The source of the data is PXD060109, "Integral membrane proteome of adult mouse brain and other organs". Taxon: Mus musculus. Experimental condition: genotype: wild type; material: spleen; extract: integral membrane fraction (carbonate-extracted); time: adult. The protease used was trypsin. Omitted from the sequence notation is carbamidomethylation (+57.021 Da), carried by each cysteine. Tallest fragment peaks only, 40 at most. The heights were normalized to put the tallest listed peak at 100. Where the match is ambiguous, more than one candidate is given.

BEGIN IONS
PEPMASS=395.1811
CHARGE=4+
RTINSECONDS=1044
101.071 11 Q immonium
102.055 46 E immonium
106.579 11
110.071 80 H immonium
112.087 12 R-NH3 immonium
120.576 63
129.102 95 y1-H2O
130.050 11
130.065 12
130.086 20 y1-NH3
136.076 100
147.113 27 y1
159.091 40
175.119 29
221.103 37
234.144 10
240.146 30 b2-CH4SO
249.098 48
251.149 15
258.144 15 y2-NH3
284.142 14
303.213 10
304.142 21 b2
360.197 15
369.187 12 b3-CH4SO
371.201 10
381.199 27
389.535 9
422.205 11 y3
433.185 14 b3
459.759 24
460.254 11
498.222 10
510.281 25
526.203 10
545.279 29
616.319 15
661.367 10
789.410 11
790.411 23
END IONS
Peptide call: RM[+15.9949]EELHSQEM[+15.9949]QK (fairly high)
Formula: C62H104N20O24S2
Calculated monoisotopic mass: 1576.6974 Da
Mass error: -1.3 ppm
Backbone bonds with an ion: 4 of 11
Precursor neutral mass: 1576.695 Da